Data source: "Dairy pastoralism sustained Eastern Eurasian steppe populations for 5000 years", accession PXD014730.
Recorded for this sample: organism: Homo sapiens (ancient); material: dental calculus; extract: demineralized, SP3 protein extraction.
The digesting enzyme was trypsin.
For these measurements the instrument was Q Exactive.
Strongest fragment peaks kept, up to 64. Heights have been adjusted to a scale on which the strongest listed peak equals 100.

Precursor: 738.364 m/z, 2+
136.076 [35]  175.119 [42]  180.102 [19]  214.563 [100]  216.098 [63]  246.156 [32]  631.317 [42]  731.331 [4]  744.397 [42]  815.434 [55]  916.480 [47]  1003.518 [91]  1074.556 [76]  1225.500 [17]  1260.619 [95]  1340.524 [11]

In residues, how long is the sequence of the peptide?
Peptide length = 15 residues.

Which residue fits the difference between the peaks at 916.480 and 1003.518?
The gap equals 87.038 and corresponds to serine (S), which has a residue mass of 87.032.

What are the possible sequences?
SQGEASTALANAEAR
Reliability: high, 90%

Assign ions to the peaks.
y(1) 175.119 | b(2) 216.098 | y(2) 246.156 | y(6) 631.317 | y(7) 744.397 | y(8) 815.434 | y(9) 916.480 | y(10) 1003.518 | y(11) 1074.556 | y(13) 1260.619